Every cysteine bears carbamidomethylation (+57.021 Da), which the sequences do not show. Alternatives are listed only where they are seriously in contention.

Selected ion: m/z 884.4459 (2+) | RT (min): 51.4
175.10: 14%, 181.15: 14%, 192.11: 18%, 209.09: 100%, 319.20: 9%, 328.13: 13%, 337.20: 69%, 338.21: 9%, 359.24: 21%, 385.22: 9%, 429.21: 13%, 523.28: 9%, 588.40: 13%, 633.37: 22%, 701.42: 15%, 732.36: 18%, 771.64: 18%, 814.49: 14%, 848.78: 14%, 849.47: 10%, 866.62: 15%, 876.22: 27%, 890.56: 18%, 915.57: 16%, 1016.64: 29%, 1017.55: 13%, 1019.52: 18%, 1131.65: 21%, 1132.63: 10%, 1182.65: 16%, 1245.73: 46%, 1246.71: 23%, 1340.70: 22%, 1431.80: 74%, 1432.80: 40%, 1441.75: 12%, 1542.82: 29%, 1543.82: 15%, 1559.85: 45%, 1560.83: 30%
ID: AHQWNDTTLLNDIAR
ID confidence: secure, 99%
PTMs: none
Monoisotopic mass: 1766.8700 Da
Mass error: +4.1 ppm
Intensity explained: 75%
Bond coverage: 11 of 14
Residues the ladder does not order: A1-H2, N11-D12, I13-A14
Explained peaks:
ion	m/z
y1	175.10
a2	181.15
b2-NH3	192.11
b2	209.09
b3-H2O	319.20
b3	337.20
y3	359.24
b4	523.28
y5	588.40
y6	701.42
y13-H2O++	771.64
y7	814.49
y8	915.57
y9	1016.64
y9 M+1	1017.55
y10	1131.65
y10 M+1	1132.63
y11	1245.73
y11 M+1	1246.71
y12	1431.80
y12 M+1	1432.80
y13-NH3	1542.82
y13-NH3 M+1	1543.82
y13	1559.85
y13 M+1	1560.83

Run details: This sample is of Trypanosoma brucei origin. Sample conditions: strain: procyclic form 29-13; material: mitochondrial extract; extract: streptavidin pulldown of biotinylated proteins; genotype: RESC6-TurboID, RESC14 RNAi. The protease here was trypsin. The instrument in this experiment was Orbitrap Fusion Lumos; ions were fragmented by HCD. Low-resolution MS/MS; allow 0.5 m/z on fragment masses.